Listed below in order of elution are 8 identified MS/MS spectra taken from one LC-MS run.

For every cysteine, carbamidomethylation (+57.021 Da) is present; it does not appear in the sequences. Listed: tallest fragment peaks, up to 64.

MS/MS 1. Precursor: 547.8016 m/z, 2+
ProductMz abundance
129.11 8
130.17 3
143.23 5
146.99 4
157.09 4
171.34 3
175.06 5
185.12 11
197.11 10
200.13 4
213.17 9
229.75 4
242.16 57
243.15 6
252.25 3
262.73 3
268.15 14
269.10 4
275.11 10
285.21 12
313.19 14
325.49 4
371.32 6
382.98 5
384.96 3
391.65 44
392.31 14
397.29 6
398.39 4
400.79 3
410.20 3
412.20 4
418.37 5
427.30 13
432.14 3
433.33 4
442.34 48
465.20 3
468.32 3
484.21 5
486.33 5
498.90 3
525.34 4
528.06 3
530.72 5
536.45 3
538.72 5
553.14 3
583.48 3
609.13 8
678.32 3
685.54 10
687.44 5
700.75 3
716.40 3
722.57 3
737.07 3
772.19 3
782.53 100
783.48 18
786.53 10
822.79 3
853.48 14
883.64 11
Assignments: 371.32 y3 +PVR, 685.54 y6 +GQE, 782.53 y7 +P, 391.65 y7^2, 853.48 y8 +A, 427.30 y8^2, 129.11 b2 +GA, 242.16 b3 +L, 313.19 b4 +A, 410.20 b5 +P, 392.31 b5-18, 285.21 a4, 783.48 y7+i
Leading candidate: GALAPGQEPVR (firm)
Chemical formula: C47H79N15O15
Intensity explained: 52%
Backbone bonds with an ion: 5 of 10
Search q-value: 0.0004

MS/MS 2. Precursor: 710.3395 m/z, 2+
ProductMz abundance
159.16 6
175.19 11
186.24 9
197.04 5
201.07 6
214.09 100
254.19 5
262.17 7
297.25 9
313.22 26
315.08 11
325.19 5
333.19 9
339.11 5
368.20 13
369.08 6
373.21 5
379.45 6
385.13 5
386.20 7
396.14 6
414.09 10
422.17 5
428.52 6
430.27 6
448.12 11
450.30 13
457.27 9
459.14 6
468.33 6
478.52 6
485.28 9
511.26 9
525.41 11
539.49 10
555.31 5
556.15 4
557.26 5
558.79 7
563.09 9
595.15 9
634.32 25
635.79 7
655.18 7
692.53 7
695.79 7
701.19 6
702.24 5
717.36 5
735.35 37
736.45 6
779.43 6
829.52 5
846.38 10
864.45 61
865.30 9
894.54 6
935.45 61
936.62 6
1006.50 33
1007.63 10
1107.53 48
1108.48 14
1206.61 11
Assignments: 175.19 y1 +R, 262.17 y2 +S, 333.19 y3 +A, 448.12 y4 +D, 634.32 y6 +AD, 735.35 y7 +T, 368.20 y7^2, 864.45 y8 +E, 935.45 y9 +A, 1006.50 y10 +A, 1107.53 y11 +T, 1206.61 y12 +V, 214.09 b2 +VN, 313.22 b3 +V, 485.28 b5 +TA, 430.27 y4-18, 717.36 y7-18, 846.38 y8-18, 197.04 b2-17, 186.24 a2, 386.20 a4, 457.27 a5, 829.52 a9, 736.45 y7+i, 865.30 y8+i, 936.62 y9+i, 1007.63 y10+i, 1108.48 y11+i
Leading candidate: VNVTAAETADDASR (firm)
Chemical formula: C56H94N18O25
Intensity explained: 70%
Backbone bonds with an ion: 11 of 13
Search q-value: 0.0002

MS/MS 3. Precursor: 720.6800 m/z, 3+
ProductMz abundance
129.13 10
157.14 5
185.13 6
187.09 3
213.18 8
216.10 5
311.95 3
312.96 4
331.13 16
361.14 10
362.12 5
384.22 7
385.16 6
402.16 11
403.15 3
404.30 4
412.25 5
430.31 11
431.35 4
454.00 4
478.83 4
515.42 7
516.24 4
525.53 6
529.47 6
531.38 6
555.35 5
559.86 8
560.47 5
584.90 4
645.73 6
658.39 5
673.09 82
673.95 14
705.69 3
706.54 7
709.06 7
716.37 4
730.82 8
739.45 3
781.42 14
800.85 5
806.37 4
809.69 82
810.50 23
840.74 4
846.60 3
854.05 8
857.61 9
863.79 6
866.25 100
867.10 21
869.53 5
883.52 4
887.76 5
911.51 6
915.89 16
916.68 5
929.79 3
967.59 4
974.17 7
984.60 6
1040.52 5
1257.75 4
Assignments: 361.14 y2 +WR, 559.86 y8^2, 673.09 y10^2 +PE, 809.69 y13^2 +GTD, 866.25 y14^2 +I, 915.89 y15^2 +V, 129.13 b2 +AG, 216.10 b3 +S, 331.13 b4 +D, 430.31 b5 +V, 412.25 b5-18, 402.16 a5, 431.35 b5+i
Leading candidate: AGSDVIGTDPEIRTEEEWR (firm)
Chemical formula: C91H142N26O35
Intensity explained: 54%
Backbone bonds with an ion: 8 of 18
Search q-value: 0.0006

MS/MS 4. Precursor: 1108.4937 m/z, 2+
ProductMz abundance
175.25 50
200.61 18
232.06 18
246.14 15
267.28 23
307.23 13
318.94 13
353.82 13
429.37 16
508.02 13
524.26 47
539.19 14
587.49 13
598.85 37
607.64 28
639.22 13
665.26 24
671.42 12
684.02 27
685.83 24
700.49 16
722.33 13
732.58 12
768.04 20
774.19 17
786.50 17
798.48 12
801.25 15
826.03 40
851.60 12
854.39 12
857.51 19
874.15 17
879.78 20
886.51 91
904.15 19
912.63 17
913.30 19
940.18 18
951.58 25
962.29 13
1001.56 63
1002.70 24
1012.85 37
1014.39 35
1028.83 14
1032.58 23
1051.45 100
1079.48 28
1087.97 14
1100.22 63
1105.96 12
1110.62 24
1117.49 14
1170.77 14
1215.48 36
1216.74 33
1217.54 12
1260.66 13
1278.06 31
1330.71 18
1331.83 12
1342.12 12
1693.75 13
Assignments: 175.25 y1 +R, 524.26 y4 +AYD, 639.22 y5 +D, 1215.48 y11, 1330.71 y12 +D, 1051.45 y19^2, 587.49 b5, 700.49 b6 +I, 886.51 b8 +AD, 1001.56 b9 +D, 1002.70 b9+i, 1331.83 y12+i
Leading candidate: DTVRDIADDVGGYAEDAYDR (firm)
Chemical formula: C92H138N26O38
Intensity explained: 32%
Backbone bonds with an ion: 8 of 19
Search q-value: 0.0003

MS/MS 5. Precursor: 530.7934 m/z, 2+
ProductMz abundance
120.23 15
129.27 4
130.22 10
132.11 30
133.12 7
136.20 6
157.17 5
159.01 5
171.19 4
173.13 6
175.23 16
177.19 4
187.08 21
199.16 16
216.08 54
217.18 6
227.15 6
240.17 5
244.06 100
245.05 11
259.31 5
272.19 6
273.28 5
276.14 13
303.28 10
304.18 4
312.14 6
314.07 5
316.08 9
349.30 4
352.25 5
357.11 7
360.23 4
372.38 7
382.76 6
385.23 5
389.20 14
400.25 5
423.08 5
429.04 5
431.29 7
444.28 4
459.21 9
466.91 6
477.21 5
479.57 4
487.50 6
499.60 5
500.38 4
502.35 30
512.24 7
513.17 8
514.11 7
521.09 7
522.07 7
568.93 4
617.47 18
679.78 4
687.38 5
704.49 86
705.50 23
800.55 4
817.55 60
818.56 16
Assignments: 175.23 y1 +R, 276.14 y2 +T, 389.20 y3 +L, 502.35 y4 +L, 617.47 y5 +D, 704.49 y6 +S, 817.55 y7 +L, 244.06 b2 +GW, 357.11 b3 +L, 444.28 b4 +S, 157.17 y1-18, 687.38 y6-17, 800.55 y7-17, 216.08 a2, 159.01 immonium W, 705.50 y6+i, 818.56 y7+i
Leading candidate: GWLSDLLTR (firm)
Chemical formula: C48H77N13O14
Intensity explained: 58%
Backbone bonds with an ion: 7 of 8
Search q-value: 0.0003

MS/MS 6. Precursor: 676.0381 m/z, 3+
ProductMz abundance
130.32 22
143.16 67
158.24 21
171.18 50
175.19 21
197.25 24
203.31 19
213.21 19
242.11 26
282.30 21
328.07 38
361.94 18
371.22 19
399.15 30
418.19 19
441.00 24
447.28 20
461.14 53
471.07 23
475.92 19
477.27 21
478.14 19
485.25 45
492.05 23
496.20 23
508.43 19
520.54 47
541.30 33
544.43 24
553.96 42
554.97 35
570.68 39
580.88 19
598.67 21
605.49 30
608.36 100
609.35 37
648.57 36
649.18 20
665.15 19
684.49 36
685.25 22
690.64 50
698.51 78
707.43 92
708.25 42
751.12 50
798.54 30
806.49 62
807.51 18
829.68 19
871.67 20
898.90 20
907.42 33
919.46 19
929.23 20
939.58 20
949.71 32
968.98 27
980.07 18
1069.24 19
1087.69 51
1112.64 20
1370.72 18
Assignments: 175.19 y1 +R, 461.14 y4 +NAT, 608.36 y5 +F, 707.43 y6 +V, 806.49 y7 +V, 1087.69 y10 +PAL, 544.43 y10^2, 171.18 b2 +AV, 242.11 b3 +A, 371.22 b4 +E, 541.30 b6 +GL, 939.58 b10, 143.16 a2, 919.46 y8 or y18-18^2, 609.35 y5+i, 708.25 y6+i, 807.51 y7+i
Leading candidate: AVAEGLAPETPALVVFNATR (firm)
Chemical formula: C91H148N24O28
Intensity explained: 36%
Backbone bonds with an ion: 10 of 19
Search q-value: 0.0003

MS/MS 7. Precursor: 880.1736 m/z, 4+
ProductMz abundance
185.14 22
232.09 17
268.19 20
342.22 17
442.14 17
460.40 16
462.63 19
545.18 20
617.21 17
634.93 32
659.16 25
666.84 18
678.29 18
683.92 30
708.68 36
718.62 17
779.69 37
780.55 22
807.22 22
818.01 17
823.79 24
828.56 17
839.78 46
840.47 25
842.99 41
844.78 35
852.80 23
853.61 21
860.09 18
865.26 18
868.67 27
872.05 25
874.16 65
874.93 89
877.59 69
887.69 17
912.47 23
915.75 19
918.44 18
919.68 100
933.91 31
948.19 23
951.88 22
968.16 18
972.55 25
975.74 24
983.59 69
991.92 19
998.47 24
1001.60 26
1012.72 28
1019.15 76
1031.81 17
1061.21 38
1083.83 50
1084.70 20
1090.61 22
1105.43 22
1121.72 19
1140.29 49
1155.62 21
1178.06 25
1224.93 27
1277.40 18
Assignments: 460.40 y3 +ERR, 919.68 y16^2, 983.59 y17^2 +Q, 1019.15 y18^2 +A, 1083.83 y19^2 +E, 1140.29 y20^2 +L, 1224.93 y22^2 +AV, 185.14 b2 +LA
Leading candidate: LAPSVTWANEAVLEAQCADGEWSAATETVERR (good)
Chemical formula: C150H233N43O53S
Intensity explained: 22%
Backbone bonds with an ion: 8 of 31
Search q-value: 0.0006

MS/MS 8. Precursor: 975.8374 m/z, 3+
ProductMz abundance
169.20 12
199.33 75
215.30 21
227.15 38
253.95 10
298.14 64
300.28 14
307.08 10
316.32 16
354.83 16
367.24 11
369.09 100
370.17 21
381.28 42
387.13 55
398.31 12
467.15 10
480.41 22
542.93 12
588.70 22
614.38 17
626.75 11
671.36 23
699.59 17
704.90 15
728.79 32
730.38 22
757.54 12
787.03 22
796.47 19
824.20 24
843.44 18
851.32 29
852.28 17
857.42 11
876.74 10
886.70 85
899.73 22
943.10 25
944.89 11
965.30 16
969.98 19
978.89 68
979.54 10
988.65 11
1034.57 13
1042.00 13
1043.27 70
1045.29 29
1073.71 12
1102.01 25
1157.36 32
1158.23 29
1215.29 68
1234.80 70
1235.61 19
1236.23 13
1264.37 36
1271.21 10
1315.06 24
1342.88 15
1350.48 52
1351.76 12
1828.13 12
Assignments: 542.93 y9^2, 671.36 y12^2 +AAD, 728.79 y13^2 +D, 851.32 y15^2 +ED, 886.70 y16^2 +A, 943.10 y17^2 +L, 978.89 y18^2 +A, 1043.27 y19^2 +E, 1157.36 y21^2 +DL, 1264.37 y23^2 +VD, 843.44 y23^3, 1315.06 y24^2 +T, 1350.48 y25^2 +A, 227.15 b2 +II, 298.14 b3 +A, 381.28 b4-18, 199.33 a2, 480.41 b5-18 or y13-18^3
Leading candidate: IIATVDDLEALAEDDAADVAVLQGWRR (good)
Chemical formula: C127H205N35O44
Intensity explained: 44%
Backbone bonds with an ion: 12 of 26
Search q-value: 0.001

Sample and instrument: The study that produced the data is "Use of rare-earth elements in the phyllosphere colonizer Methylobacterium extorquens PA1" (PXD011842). The sample is from Methylorubrum extorquens PA1. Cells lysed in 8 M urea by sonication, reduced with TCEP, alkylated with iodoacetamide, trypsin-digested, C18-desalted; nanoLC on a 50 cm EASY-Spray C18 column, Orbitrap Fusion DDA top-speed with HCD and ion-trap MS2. Recorded for this sample: strain: PA1; material: bacterial cells. Digest: trypsin. MS instrument: Orbitrap Fusion | fragmentation: HCD. Low-resolution MS/MS; allow 0.5 m/z on fragment masses.